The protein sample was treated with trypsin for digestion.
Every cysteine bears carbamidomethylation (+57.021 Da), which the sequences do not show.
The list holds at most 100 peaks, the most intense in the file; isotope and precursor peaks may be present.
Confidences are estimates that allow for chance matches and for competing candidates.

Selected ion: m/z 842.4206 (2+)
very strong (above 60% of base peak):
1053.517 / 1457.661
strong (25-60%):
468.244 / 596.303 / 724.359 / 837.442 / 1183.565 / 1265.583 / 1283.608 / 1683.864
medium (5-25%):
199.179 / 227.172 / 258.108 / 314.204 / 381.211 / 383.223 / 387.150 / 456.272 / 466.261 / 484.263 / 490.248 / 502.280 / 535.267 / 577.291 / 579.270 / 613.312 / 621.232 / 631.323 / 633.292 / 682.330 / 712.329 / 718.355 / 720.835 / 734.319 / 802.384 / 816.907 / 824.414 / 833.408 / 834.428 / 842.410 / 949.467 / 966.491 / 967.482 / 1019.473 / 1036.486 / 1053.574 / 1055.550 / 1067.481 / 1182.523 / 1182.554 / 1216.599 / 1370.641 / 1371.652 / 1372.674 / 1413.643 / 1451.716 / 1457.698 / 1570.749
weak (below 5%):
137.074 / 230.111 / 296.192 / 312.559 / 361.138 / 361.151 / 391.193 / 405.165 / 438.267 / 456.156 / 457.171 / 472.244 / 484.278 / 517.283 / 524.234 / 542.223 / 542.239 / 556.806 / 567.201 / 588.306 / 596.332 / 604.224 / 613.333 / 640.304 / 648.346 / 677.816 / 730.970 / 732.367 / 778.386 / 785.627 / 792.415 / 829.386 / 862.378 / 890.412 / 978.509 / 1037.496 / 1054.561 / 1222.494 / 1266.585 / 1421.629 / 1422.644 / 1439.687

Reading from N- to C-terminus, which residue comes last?
That is lysine (K).

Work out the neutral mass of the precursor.
Computed: 1682.827 Da. Method: (m/z − 1.00728) × 2.

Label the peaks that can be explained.
m/z 381.211: y3
m/z 468.244: y4
m/z 596.303: y5
m/z 724.359: y6
m/z 837.442: y7
m/z 966.491: y8
m/z 1053.517: y9
m/z 1182.554: y10
m/z 1283.608: y11
m/z 1370.641: y12
m/z 1457.661: y13
m/z 1570.749: y14
m/z 227.172: b2
m/z 314.204: b3
m/z 502.280: b5
m/z 631.323: b6
m/z 718.355: b7
m/z 1216.599: b11
m/z 579.270: y5-NH3
m/z 949.467: y8-NH3
m/z 1036.486: y9-NH3
m/z 1265.583: y11-H2O
m/z 633.292: y11-H2O 2+
m/z 720.835: y13-NH3 2+
m/z 296.192: b3-H2O
m/z 383.223: b4-H2O
m/z 484.278: b5-H2O
m/z 613.312: b6-H2O
m/z 829.386: b8-H2O
m/z 199.179: a2
m/z 833.408: parent-H2O 2+
m/z 1037.496: y9-NH3 iso1
m/z 1266.585: y11-H2O iso1
m/z 1371.652: y12 iso1

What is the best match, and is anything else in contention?
LISSTESELQQSYAK, 99%

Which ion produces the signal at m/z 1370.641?
What appears at m/z 1370.641 is y12, namely the last 12 residues (STESELQQSYAK), charge 1+.

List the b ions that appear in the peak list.
b2, b3, b5, b6, b7 and b11.